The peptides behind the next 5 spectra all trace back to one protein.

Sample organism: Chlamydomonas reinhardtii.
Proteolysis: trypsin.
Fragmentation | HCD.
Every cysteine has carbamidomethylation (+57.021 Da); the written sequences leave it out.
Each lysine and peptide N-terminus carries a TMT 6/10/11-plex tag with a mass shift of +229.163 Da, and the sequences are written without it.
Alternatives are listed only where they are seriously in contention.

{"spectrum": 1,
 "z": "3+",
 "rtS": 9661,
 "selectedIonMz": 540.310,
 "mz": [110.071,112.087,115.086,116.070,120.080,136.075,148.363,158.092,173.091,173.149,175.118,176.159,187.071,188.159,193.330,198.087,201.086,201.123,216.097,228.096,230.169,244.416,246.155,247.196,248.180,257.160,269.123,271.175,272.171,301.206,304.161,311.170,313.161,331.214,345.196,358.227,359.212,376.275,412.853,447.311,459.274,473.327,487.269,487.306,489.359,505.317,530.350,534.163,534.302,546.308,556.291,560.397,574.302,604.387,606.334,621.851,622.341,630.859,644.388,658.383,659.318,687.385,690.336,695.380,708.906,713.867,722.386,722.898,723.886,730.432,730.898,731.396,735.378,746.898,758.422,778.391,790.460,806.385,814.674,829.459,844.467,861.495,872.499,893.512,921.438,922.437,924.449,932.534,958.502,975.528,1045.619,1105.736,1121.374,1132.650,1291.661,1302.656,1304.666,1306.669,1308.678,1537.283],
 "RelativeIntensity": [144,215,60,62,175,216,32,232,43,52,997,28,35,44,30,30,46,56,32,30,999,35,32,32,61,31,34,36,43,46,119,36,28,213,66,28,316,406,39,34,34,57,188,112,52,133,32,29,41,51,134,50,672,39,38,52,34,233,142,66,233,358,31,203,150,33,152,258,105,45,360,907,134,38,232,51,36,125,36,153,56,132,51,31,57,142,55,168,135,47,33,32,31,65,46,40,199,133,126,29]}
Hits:
#1 EQSLAAEKER - 99%
Peak labels: 112.087 -> immonium R-NH3, 158.092 -> y1-NH3, 173.091 -> int AE-CO, 175.118 -> y1, 198.087 -> int QS-H2O, 201.086 -> int AE, 201.123 -> int SL, 216.097 -> int QS, 230.169 -> tag ion, 304.161 -> y2, 331.214 -> y3++, 359.212 -> b1, 459.274 -> a2, 487.269 -> b2, 487.306 -> int EK, 534.302 -> precursor-H2O+++, 546.308 -> a3, 556.291 -> b3-H2O, 574.302 -> b3, 621.851 -> y9-H2O++, 622.341 -> y9-NH3++, 630.859 -> y9++, 644.388 -> y3-NH3, 658.383 -> b8++, 687.385 -> b4, 722.898 -> b9++, 730.432 -> a5, 758.422 -> b5, 790.460 -> y4, 829.459 -> b6, 844.467 -> y5-NH3, 861.495 -> y5, 932.534 -> y6, 958.502 -> b7, 1045.619 -> y7, 1132.650 -> y8

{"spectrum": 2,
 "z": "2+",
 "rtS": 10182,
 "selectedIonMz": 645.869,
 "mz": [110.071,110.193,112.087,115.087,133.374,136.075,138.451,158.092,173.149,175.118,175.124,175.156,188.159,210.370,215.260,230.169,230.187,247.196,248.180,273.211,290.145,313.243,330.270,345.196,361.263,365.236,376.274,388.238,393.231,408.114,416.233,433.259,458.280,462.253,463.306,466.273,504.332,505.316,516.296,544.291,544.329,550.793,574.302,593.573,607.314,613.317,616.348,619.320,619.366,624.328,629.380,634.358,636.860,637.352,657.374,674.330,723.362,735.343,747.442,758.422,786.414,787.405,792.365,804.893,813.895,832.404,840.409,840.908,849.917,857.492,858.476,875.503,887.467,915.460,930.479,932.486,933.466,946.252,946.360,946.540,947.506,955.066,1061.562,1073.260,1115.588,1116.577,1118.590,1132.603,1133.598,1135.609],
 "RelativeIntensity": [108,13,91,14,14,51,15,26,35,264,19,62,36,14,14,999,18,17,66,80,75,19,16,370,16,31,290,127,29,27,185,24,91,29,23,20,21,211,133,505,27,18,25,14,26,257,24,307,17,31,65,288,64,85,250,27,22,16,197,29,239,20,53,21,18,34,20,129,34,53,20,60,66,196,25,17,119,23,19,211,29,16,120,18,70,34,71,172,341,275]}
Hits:
#1 DAQIEEK - 99%
Peak labels: 230.169 -> tag ion, 345.196 -> b1, 376.274 -> y1, 388.238 -> a2, 416.233 -> b2, 505.316 -> y2, 516.296 -> a3, 544.291 -> b3, 616.348 -> y3-H2O, 629.380 -> a4, 634.358 -> y3, 636.860 -> precursor-H2O++, 637.352 -> precursor-NH3++, 657.374 -> b4, 747.442 -> y4, 758.422 -> a5, 786.414 -> b5, 857.492 -> y5-H2O, 858.476 -> y5-NH3, 875.503 -> y5, 887.467 -> a6, 915.460 -> b6, 946.540 -> y6

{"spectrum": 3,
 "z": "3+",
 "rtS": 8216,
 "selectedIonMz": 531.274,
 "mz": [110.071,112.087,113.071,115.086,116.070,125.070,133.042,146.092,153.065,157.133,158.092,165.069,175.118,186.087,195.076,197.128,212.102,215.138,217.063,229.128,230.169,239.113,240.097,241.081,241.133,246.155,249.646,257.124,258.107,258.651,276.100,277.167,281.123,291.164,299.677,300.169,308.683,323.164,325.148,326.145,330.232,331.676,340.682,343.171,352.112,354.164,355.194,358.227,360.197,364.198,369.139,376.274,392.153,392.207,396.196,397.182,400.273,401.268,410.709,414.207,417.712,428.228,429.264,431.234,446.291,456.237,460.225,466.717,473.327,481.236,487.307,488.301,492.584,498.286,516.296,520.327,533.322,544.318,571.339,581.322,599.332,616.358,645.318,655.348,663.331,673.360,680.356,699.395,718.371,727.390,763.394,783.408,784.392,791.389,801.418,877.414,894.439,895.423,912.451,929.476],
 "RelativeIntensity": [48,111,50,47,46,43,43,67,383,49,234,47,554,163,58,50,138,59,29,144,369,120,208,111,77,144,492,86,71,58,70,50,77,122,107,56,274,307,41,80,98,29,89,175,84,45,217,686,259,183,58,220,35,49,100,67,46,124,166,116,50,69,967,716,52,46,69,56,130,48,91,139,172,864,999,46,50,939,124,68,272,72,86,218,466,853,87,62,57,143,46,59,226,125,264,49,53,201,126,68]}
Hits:
#1 QASM[+15.9949]QQELANAR - 99%
Peak labels: 112.087 -> immonium R-NH3, 158.092 -> y1-NH3, 175.118 -> y1, 186.087 -> int AN, 229.128 -> y2-NH3, 230.169 -> tag ion, 240.097 -> int QE-H2O, 246.155 -> y2, 257.124 -> int QQ, 258.107 -> int QE, 276.100 -> int M[+15.9949]Q, 330.232 -> a1, 343.171 -> y3-NH3, 358.227 -> b1, 360.197 -> y3, 392.207 -> y7-H2O++, 401.268 -> a2, 414.207 -> y4-NH3, 429.264 -> b2, 431.234 -> y4, 456.237 -> y8-H2O++, 488.301 -> a3, 498.286 -> b3-H2O, 516.296 -> b3, 544.318 -> y5, 599.332 -> b4-CH4SO, 645.318 -> b4-H2O, 655.348 -> y6-H2O, 663.331 -> b4, 673.360 -> y6, 727.390 -> b5-CH4SO, 763.394 -> a5, 783.408 -> y7-H2O, 784.392 -> y7-NH3, 791.389 -> b5, 801.418 -> y7, 912.451 -> y8-NH3, 929.476 -> y8

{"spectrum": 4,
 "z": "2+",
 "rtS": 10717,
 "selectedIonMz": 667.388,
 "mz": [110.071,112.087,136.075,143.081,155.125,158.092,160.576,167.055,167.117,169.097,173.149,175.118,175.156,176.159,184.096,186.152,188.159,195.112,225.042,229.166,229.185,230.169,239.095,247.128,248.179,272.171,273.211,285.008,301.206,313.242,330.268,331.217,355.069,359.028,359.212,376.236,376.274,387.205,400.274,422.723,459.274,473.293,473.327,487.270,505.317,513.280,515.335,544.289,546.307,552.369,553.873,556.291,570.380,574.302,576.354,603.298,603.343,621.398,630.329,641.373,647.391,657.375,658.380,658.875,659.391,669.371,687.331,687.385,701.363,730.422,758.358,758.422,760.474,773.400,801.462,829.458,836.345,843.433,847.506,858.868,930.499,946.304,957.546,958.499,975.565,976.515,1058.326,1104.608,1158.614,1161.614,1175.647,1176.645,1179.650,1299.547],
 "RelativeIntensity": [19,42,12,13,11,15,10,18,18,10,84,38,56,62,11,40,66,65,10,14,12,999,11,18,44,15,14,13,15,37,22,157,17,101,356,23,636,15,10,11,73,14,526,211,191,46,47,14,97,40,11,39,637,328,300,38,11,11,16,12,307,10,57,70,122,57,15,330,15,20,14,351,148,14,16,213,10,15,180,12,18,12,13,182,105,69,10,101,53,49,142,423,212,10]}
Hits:
#1 EQSLAAEK - 99%
Peak labels: 143.081 -> int AA, 230.169 -> tag ion, 331.217 -> a1, 359.212 -> b1, 376.274 -> y1, 459.274 -> a2, 487.270 -> b2, 505.317 -> y2, 546.307 -> a3, 556.291 -> b3-H2O, 574.302 -> b3, 576.354 -> y3, 647.391 -> y4, 658.380 -> precursor-H2O++, 658.875 -> precursor-NH3++, 659.391 -> a4, 669.371 -> b4-H2O, 687.385 -> b4, 730.422 -> a5, 758.422 -> b5, 760.474 -> y5, 801.462 -> a6, 829.458 -> b6, 847.506 -> y6, 957.546 -> y7-H2O, 958.499 -> b7, 975.565 -> y7

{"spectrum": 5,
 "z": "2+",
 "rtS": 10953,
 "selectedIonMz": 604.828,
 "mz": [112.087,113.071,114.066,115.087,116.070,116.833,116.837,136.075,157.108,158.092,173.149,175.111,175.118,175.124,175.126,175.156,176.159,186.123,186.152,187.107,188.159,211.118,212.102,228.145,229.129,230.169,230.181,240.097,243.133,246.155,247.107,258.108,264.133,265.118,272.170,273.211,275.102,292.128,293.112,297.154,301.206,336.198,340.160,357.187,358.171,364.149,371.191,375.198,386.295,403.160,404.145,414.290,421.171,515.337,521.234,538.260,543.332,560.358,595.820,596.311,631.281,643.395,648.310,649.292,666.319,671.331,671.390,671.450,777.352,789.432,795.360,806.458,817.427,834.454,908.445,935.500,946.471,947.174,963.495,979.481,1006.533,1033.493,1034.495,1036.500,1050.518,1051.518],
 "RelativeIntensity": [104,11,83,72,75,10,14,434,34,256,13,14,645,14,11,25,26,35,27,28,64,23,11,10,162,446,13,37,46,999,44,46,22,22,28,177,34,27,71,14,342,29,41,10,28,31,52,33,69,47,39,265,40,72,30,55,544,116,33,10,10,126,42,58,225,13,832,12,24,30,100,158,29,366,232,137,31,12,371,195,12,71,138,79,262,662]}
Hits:
#1 ALEQYEAR - 99%
Peak labels: 112.087 -> immonium R-NH3, 136.075 -> immonium Y, 157.108 -> y1-H2O, 158.092 -> y1-NH3, 175.118 -> y1, 228.145 -> y2-H2O, 229.129 -> y2-NH3, 230.169 -> tag ion, 240.097 -> int EQ-H2O, 243.133 -> int LE, 246.155 -> y2, 258.108 -> int EQ, 264.133 -> int QY-CO, 265.118 -> int YE-CO, 273.211 -> a1, 275.102 -> int YE-H2O, 292.128 -> int QY, 293.112 -> int YE, 301.206 -> b1, 357.187 -> y3-H2O, 358.171 -> y3-NH3, 364.149 -> int YEA, 371.191 -> int LEQ, 375.198 -> y3, 386.295 -> a2, 403.160 -> int EQY-H2O, 414.290 -> b2, 421.171 -> int EQY, 515.337 -> a3, 521.234 -> y4-NH3, 538.260 -> y4, 543.332 -> b3, 595.820 -> precursor-H2O++, 596.311 -> precursor-NH3++, 643.395 -> a4, 648.310 -> y5-H2O, 649.292 -> y5-NH3, 666.319 -> y5, 671.390 -> b4, 777.352 -> y6-H2O, 795.360 -> y6, 806.458 -> a5, 817.427 -> b5-NH3, 834.454 -> b5, 908.445 -> y7, 935.500 -> a6, 946.471 -> b6-NH3, 963.495 -> b6

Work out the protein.
Cilia- and flagella-associated protein 45 (CFAP45, A8I9E8).

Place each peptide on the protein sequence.
DAQIEEK (164-170), ALEQYEAR (195-202), EQSLAAEK (307-314), EQSLAAEKER (307-316), QASMQQELANAR (369-380).

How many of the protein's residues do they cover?
In residues: 37 of 501, or 7%.